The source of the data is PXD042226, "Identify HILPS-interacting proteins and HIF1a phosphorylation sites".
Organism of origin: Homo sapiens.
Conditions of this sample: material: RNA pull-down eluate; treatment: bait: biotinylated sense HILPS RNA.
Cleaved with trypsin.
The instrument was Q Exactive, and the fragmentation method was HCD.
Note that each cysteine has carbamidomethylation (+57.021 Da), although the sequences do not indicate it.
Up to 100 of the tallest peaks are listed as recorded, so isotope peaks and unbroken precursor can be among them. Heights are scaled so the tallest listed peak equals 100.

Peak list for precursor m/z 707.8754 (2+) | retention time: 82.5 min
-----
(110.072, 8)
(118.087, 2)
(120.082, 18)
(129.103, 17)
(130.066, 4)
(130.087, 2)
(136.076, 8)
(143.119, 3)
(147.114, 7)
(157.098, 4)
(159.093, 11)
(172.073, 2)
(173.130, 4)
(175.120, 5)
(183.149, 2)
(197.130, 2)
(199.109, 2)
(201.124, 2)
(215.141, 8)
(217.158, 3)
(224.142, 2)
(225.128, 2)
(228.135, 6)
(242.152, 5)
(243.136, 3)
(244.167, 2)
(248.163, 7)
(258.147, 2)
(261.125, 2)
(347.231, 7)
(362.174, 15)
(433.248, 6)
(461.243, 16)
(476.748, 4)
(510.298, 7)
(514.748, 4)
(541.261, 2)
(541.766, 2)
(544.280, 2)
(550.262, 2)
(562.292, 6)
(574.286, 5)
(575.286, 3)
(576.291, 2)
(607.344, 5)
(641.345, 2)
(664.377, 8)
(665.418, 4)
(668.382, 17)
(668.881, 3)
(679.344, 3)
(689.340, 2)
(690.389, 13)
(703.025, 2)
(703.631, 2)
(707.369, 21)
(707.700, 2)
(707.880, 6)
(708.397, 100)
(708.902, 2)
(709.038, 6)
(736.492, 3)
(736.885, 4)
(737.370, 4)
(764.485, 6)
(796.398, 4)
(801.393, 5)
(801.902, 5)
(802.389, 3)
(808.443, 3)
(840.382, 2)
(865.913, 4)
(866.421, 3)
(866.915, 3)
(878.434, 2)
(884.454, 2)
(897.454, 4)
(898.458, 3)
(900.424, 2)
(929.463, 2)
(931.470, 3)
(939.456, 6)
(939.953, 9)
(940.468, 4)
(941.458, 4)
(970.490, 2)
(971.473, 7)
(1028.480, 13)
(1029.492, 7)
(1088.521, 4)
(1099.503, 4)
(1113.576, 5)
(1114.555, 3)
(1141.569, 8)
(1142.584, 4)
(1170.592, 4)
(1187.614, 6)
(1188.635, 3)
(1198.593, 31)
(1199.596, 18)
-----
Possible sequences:
* VQAERPDTMLGVV (confidence 0.99)
Modified residues: none; Intensity explained: 19%; Precursor neutral mass: 1413.736 Da; Order not shown by the fragments: V1-Q2, A3-D7
Interpreted peaks: 118.087: y1 +V, 217.158: y2 +V, 1187.614: y11, 228.135: b2 +VQ, 796.398: b7, 897.454: b8 +T, 1028.480: b9 +M, 514.748: b9++, 1141.569: b10 +L, 1198.593: b11 +G, 1170.592: y11-NH3, 1113.576: a10, 707.880: p++, 898.458: b8 isotope, 1029.492: b9 isotope, 1199.596: b11 isotope